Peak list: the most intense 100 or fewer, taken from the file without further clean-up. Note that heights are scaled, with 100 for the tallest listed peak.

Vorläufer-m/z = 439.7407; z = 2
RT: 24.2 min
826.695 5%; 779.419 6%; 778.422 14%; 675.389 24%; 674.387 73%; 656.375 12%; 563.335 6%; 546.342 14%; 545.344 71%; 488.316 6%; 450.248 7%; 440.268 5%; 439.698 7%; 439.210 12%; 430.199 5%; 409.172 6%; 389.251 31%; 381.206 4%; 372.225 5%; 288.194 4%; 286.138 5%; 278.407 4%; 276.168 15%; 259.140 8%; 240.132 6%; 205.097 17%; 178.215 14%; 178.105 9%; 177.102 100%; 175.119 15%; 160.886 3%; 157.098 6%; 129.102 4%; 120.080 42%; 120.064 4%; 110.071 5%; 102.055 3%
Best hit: GFEGVITR
Estimated confidence: high
Modifications: none | Precursor mass error: +1.2 ppm | Share of listed intensity explained: 77% | Cleavages seen: 6 of 7 | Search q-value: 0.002 | Protein match: Uncharacterized protein (I4F81_005232, A0ACC3BXK9) | Residues: 224-231 | Measured neutral mass: 877.467 Da
Ions assigned: [(102.055, "imm(E)"), (120.080, "imm(F)"), (129.102, "GV-CO internal"), (157.098, "GV internal"), (175.119, "y1"), (177.102, "a2"), (178.105, "a2 iso1"), (205.097, "b2"), (259.140, "y2-NH3"), (276.168, "y2"), (286.138, "EGV internal"), (372.225, "y3-NH3"), (389.251, "y3"), (488.316, "y4"), (545.344, "y5"), (656.375, "y6-H2O"), (674.387, "y6"), (675.389, "y6 iso1")]

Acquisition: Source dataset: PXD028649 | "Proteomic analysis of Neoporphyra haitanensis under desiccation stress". Material from Pyropia haitanensis was analysed. Sample details: material: thalli; treatment: hydrated (control). Proteolysis: trypsin. Data were collected with HCD fragmentation on Orbitrap Fusion Lumos.